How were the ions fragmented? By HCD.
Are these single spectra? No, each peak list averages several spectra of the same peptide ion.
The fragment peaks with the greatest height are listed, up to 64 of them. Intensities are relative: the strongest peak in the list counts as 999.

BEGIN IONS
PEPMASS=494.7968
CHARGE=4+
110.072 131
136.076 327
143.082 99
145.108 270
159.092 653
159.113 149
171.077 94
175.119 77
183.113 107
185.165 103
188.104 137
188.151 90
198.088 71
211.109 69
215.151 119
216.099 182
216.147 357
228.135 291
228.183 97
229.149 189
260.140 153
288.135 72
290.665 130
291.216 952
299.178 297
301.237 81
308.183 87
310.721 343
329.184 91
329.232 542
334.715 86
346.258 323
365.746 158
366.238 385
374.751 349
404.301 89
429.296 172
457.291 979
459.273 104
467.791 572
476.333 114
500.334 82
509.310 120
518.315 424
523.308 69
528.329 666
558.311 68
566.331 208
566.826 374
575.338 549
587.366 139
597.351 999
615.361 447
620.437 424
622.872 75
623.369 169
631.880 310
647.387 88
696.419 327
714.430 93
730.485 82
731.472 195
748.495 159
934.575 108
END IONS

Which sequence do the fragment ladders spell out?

The precursor has m/z 494.7968 and charge 4+, which gives a neutral mass of 1975.158 Da.

The y ladder begins at 19.018 (water plus a proton) and is read from the C-terminus:
y1 291.216: +272.198 = K(+144.10)
y3 620.437: +329.221 = maybe G + K(+144.10); order not shown
y4 748.495: +128.058 = Q
y5 934.575: +186.080 = W
Whole peptide (MH+) minus the last y ion: 1041.59 = a gap that this step does not resolve

b ions in order from the N-terminus, measured from a proton (1.007):
b1 216.147: +215.140 = A with the terminal +144.10
b2 329.232: +113.085 = L/I
b3 457.291: +128.059 = Q
b4 528.329: +71.038 = A
b5 615.361: +87.032 = S
b6 714.430: +99.069 = V

Across the two ladders, b 714.430 to the complement of y 934.575: 328.17 = a gap that this step does not resolve

Partial sequence: [iTRAQ4plex]-ALQASV<328.17>WQ<329.221>K[iTRAQ4plex]. Mass does not tell L from I, so L stands for either.

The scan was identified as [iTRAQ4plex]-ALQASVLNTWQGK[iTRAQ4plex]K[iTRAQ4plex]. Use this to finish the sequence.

328.17 = LNT (calculated 328.175)
329.221 = GK[iTRAQ4plex] (calculated 329.218)
The peptide's calculated mass is 1975.158 Da.

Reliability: 99%
Ion assignments: b5-18 at 597.35 | b3 at 457.29 | y1 at 291.22 | b4 at 528.33 | imm. W at 159.09 | y5^2 at 467.79 | y7^2 at 575.34 | b2 at 329.23 | b5 at 615.36 | y6^2 at 518.32 | y3 at 620.44 | y4-17^2 at 366.24 | y7-17^2 at 566.83 | b1 at 216.15 | y4^2 at 374.75 | y3^2 at 310.72 | b6-18 at 696.42 | y8^2 at 631.88 | internal-LN at 228.14 | cleaved tag at 145.11 | y7-18^2 at 566.33 | y4-17 at 731.47 | internal-NT at 216.10 | a3 at 429.30 | y8-17^2 at 623.37 | y4 at 748.50 | internal-TW-28 at 260.14 | a5 at 587.37 | internal-NT-28 at 188.10 | y6-18^2 at 509.31 | y5 at 934.58 | y5-17^2 at 459.27 | b6 at 714.43 | internal-LNT at 329.18 | a1 at 188.15 | y4-18 at 730.49 | a4 at 500.33 | a2 at 301.24 | y8-18^2 at 622.87 | internal-TW at 288.14 | internal-NT-18 at 198.09